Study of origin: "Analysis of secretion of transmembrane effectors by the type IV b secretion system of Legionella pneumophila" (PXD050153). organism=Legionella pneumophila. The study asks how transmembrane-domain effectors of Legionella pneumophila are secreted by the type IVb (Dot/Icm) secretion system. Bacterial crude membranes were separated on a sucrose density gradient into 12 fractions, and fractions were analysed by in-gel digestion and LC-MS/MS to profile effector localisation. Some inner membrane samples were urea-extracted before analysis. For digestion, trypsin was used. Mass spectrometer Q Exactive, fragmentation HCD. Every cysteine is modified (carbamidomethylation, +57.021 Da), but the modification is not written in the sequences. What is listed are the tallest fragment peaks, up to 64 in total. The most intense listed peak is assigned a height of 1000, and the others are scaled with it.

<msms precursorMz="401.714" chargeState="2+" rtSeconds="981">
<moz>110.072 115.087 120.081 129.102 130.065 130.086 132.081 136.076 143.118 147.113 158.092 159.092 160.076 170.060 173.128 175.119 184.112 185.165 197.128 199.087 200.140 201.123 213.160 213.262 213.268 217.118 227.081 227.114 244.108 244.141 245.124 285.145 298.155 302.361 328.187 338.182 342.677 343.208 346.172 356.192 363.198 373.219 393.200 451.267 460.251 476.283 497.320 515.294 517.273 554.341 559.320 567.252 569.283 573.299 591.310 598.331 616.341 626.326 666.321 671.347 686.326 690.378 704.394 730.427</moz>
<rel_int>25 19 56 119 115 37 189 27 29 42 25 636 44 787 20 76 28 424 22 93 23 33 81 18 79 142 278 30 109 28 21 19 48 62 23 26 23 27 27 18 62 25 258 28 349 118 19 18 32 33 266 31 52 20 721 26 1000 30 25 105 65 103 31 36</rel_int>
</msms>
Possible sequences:
  WGVSRPT | very strong
PTMs: none; Formula: C36H55N11O10; Monoisotopic mass: 801.4133 Da; Measured neutral mass: 801.413 Da
Matched peaks:
  616.341 y6
  159.092 W immonium
  460.251 y4
  559.320 y5
  393.200 precursor-NH3²⁺
  217.118 y2
  244.108 b2
  569.283 b5-NH3
  343.208 int VSR
  598.331 y6-H2O
  373.219 y3
  285.145 b5-NH3²⁺
  356.192 y3-NH3